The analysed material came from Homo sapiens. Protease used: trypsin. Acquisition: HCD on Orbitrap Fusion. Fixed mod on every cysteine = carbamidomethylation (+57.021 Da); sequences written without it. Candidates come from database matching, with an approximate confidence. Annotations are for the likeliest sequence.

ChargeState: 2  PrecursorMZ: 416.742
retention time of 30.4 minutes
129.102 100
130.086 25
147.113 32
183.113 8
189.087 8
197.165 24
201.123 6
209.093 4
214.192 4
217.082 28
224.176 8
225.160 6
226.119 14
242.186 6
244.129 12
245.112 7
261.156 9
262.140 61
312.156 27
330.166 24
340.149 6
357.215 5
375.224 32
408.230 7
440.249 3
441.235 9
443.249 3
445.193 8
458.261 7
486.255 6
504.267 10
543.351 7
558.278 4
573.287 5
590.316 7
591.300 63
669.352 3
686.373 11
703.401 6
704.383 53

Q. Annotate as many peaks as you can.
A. {"y1-H2O": 129.10, "y1-NH3": 130.09, "y1": 147.11, "internal IS-H2O": 183.11, "internal SE-CO": 189.09, "internal IS": 201.12, "a2": 214.19, "internal SE": 217.08, "b2-H2O": 224.18, "b2-NH3": 225.16, "b2": 242.19, "y2-H2O": 244.13, "y2-NH3": 245.11, "y2": 262.14, "internal ISE-H2O": 312.16, "internal ISE": 330.17, "y3-H2O": 357.22, "y3": 375.22, "parent-NH3(2+)": 408.23, "b4-H2O": 440.25, "b4-NH3": 441.24, "internal ISEL": 443.25, "internal SELD": 445.19, "b4": 458.26, "y4-H2O": 486.26, "y4": 504.27, "y5-H2O": 573.29, "y5": 591.30, "b6-NH3": 669.35, "b6": 686.37, "y6": 704.38}

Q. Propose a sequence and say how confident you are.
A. KISELDK
Posterior probability: 0.99
Not ruled out: n/a

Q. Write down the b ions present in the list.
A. b2, b4 and b6.